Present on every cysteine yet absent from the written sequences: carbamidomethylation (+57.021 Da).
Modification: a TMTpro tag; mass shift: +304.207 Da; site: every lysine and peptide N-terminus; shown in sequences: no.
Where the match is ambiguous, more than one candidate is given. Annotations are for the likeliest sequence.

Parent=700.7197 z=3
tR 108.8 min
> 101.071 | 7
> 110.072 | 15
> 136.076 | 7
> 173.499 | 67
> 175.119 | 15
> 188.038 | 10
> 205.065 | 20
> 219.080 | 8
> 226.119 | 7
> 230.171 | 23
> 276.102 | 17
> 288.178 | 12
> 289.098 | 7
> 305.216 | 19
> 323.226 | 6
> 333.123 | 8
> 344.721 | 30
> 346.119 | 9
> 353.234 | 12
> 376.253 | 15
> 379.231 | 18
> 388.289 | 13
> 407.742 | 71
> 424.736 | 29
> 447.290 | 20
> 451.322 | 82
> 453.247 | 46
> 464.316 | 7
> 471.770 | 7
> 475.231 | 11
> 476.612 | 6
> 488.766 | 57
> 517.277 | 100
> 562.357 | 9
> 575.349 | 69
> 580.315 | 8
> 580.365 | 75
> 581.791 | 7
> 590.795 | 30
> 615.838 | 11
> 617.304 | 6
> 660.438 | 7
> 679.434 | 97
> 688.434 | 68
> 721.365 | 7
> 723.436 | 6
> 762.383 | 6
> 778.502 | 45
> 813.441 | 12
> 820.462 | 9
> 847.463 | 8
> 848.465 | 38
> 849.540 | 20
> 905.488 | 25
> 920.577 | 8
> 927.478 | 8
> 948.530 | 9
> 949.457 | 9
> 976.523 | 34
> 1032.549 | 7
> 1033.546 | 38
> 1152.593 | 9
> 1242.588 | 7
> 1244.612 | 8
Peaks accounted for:
- 451.322: y1 +K
- 580.365: y2 +E
- 679.434: y3 +V
- 778.502: y4 +V
- 849.540: y5 +A
- 920.577: y6 +A
- 376.253: b1 +A
- 447.290: b2 +A
- 575.349: b3 +Q
- 688.434: b4 +L
- 848.465: b5 +C
- 905.488: b6 +G
- 976.523: b7 +A
- 1033.546: b8 +G
- 562.357: y2-H2O
- 660.438: a4
- 948.530: a7
- 205.065: GM(ox) internal
- 219.080: M(ox)A internal
- 276.102: AGM(ox) internal
- 289.098: CGA internal
- 333.123: GAGM(ox) internal
- 346.119: CGAG internal
- 101.071: imm Q
- 305.216: cleaved tag
Potential peptides:
- AAQLCGAGM(ox)AAVVEK (high)
PTMs: oxidation on M9
Elemental formula: C77[13C]14H156N20[15N]4O27S2
Theoretical neutral mass: 2099.1364 Da
Precursor error: +0.4 ppm
Share of listed intensity explained: 51%
Bond coverage: 14 of 14
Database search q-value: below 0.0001
Protein match: Hexokinase-1 (Hk1, P17710)
Protein positions: 886-900
Neutral mass: 2099.137 Da
Residues the ladder does not order: none

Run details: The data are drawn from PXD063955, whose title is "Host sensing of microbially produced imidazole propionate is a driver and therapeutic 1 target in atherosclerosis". The biological source of the sample is Mus musculus. Digest: trypsin. Run on Orbitrap Fusion, fragmented with HCD.